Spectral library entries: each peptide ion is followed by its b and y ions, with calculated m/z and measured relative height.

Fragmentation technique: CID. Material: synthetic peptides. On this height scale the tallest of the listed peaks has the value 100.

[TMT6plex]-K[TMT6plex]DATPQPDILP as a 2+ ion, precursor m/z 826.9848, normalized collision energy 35
550.329(9)(b(6)^2) 656.369(27)(b(8)^2) 702.455(3)(b(2)) 712.911(39)(b(9)^2) 769.453(100)(b(10)^2) 773.492(2)(b(3))
779.430(2)(y(7)) 874.540(7)(b(4)) 1099.651(8)(b(6))

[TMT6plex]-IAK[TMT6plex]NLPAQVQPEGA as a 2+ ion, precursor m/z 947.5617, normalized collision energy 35
373.172(6)(y(4)) 414.291(1)(b(2)) 501.230(2)(y(5)) 583.887(2)(b(7)^2) 647.916(18)(b(8)^2) 697.450(23)(b(9)^2)
761.479(100)(b(10)^2) 771.549(2)(b(3)) 810.006(2)(b(11)^2) 874.527(19)(b(12)^2) 885.592(5)(b(4)) 896.447(9)(y(9))
903.038(4)(b(13)^2) 998.676(17)(b(5)) 1166.766(4)(b(7)) 1294.825(6)(b(8)) 1393.893(12)(b(9)) 1521.952(17)(b(10))

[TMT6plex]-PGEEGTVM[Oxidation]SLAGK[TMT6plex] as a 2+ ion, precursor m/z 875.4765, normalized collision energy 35
376.276(52)(y(1)) 384.244(12)(b(2)) 433.297(78)(y(2)) 475.781(11)(y(7)^2) 504.334(59)(y(3)) 513.287(92)(b(3))
617.418(29)(y(4)) 619.337(4)(y(10)^2) 642.330(92)(b(4)) 683.858(6)(y(11)^2) 699.351(25)(b(5)) 704.450(48)(y(5))
712.369(11)(y(12)^2) 800.399(100)(b(6)) 851.486(34)(y(6)) 899.467(49)(b(7)) 950.554(18)(y(7)) 1046.503(26)(b(8))
1051.602(8)(y(8)) 1108.623(67)(y(9)) 1133.535(12)(b(9)) 1237.666(60)(y(10)) 1246.619(38)(b(10)) 1317.656(48)(b(11))
1366.708(4)(y(11)) 1374.677(32)(b(12)) 1423.730(5)(y(12))

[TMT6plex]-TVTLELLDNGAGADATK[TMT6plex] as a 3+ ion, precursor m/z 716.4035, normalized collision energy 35
331.218(1)(b(1)) 376.276(67)(y(1)) 430.286(4)(b(2)) 431.745(4)(y(7)^2) 460.256(4)(y(8)^2) 477.323(59)(y(2))
517.277(13)(y(9)^2) 531.334(3)(b(3)) 548.361(31)(y(3)) 574.791(7)(y(10)^2) 631.333(4)(y(11)^2) 644.418(18)(b(4))
663.387(66)(y(4)) 687.875(12)(y(12)^2) 734.425(28)(y(5)) 752.396(1)(y(13)^2) 773.461(35)(b(5)) 791.446(71)(y(6))
808.938(3)(y(14)^2) 859.462(2)(y(15)^2) 862.483(7)(y(7)) 886.545(100)(b(6)) 908.996(3)(y(16)^2) 919.505(5)(y(8))
999.629(26)(b(7)) 1033.548(2)(y(9)) 1114.656(9)(b(8)) 1148.574(1)(y(10)) 1228.699(5)(b(9)) 1285.720(2)(b(10))
1356.757(3)(b(11))

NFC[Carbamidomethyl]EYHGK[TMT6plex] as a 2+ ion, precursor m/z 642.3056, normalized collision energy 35
262.119(6)(b(2)) 367.213(5)(y(4)^2) 376.276(15)(y(1)) 422.149(18)(b(3)) 426.161(1)(b(6)^2) 431.735(7)(y(5)^2)
433.297(100)(y(2)) 454.671(2)(b(7)^2) 511.750(68)(y(6)^2) 551.192(16)(b(4)) 570.356(91)(y(3)) 585.284(29)(y(7)^2)
714.255(9)(b(5)) 733.419(41)(y(4)) 851.314(36)(b(6)) 862.462(22)(y(5)) 908.336(6)(b(7)) 1022.493(12)(y(6))

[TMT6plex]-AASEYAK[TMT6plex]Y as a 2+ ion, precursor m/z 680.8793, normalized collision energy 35
301.207(18)(b(1)) 372.244(15)(b(2)) 459.276(8)(b(3)) 539.339(11)(y(2)) 588.319(20)(b(4)) 590.342(100)(b(7)^2)
610.376(13)(y(3)) 751.382(8)(b(5)) 773.440(17)(y(4)) 822.419(7)(b(6)) 902.482(6)(y(5)) 989.514(7)(y(6))
1060.551(6)(y(7))

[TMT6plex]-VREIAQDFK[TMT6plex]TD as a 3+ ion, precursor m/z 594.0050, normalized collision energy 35
235.092(4)(y(2)) 243.174(3)(b(2)^2) 307.695(8)(b(3)^2) 329.239(2)(b(1)) 364.237(4)(b(4)^2) 399.755(7)(b(5)^2)
463.785(20)(b(6)^2) 485.340(10)(b(2)) 521.298(100)(b(7)^2) 614.382(1)(b(3)) 726.388(3)(y(10)^2) 727.466(3)(b(4))
739.419(60)(y(4)) 773.461(11)(b(9)^2) 798.503(5)(b(5)) 854.446(14)(y(5)) 926.562(2)(b(6)) 982.504(2)(y(6))
1041.589(8)(b(7)) 1053.541(2)(y(7)) 1166.625(2)(y(8)) 1188.657(1)(b(8))

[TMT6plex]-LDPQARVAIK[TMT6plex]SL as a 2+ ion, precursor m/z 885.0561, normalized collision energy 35
458.281(10)(b(2)) 576.392(2)(y(3)) 656.419(100)(y(10)^2) 760.513(1)(y(5)) 775.993(5)(b(10)^2) 819.509(2)(b(11)^2)
859.581(1)(y(6)) 1193.720(1)(b(9)) 1311.831(13)(y(10))

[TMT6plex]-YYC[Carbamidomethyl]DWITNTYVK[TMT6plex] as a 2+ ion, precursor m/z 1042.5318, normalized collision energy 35
376.276(15)(y(1)) 393.234(9)(b(1)) 475.344(10)(y(2)) 556.297(9)(b(2)) 638.407(12)(y(3)) 716.328(7)(b(3))
739.455(11)(y(4)) 831.354(100)(b(4)) 853.498(14)(y(5)) 954.546(38)(y(6)) 1017.434(20)(b(5)) 1067.630(16)(y(7))
1130.518(30)(b(6)) 1231.566(9)(b(7)) 1253.709(63)(y(8)) 1345.608(9)(b(8)) 1368.736(8)(y(9)) 1446.656(6)(b(9))
1528.767(9)(y(10)) 1609.719(6)(b(10)) 1691.830(12)(y(11)) 1708.788(11)(b(11))